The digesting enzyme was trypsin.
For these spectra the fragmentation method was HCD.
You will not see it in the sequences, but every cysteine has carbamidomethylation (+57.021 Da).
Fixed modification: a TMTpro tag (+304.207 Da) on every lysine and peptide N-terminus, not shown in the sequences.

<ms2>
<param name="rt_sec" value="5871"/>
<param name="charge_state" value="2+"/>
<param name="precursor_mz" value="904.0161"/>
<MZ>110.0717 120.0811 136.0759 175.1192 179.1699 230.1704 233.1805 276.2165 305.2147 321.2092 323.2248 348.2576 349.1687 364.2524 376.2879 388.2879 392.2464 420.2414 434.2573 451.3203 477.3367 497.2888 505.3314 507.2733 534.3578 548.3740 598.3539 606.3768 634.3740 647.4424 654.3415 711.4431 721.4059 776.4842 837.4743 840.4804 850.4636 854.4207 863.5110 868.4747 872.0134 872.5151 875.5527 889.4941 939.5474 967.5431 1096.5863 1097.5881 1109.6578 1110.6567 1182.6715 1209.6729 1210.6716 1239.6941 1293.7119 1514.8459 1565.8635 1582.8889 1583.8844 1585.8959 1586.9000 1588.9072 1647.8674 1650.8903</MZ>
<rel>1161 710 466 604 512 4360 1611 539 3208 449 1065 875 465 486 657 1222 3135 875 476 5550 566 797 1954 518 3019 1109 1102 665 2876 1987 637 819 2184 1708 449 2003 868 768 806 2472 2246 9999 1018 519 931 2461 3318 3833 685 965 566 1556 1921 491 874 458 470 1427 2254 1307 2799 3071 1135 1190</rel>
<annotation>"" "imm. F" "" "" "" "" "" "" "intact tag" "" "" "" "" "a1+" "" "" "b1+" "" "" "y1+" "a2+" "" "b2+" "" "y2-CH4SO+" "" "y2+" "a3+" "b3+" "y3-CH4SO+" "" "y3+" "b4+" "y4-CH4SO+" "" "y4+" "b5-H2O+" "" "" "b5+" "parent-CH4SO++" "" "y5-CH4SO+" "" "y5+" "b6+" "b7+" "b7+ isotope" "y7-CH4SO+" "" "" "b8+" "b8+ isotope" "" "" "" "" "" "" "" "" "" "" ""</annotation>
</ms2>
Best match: SLESFVELM[+15.9949]K (prob. 0.99)
Formula: C69[13C]14H137N13[15N]4O24S; Mass error: +4.6 ppm; Share of listed intensity explained: 53%; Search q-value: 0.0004; Order not fixed by the main ion series: none